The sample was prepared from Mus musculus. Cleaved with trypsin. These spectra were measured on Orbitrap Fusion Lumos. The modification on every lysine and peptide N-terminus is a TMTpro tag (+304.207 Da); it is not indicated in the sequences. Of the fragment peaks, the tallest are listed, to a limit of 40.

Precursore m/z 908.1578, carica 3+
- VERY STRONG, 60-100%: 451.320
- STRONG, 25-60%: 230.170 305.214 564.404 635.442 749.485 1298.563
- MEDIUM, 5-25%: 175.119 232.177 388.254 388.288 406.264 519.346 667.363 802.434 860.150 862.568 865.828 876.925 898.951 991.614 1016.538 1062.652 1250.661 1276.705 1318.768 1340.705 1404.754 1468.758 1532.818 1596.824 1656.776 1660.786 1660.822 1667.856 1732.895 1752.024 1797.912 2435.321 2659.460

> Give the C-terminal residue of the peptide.
Lysine (K)

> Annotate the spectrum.
305.214: tag ion, 451.320: y1, 564.404: y2, 635.442: y3, 749.485: y4, 862.568: y5, 991.614: y6, 1062.652: y7, 1318.768: y10, 1340.705: b6-CH4SO, 1468.758: b8-CH4SO, 1596.824: b9-CH4SO, 1660.822: b9, 1667.856: b10-CH4SO

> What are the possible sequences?
M[Oxidation]KEEM[Oxidation]DGAQAELNALK 99%

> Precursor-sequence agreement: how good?
The calculated m/z is 908.1572, so the error is +0.6 ppm.

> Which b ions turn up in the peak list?
b9.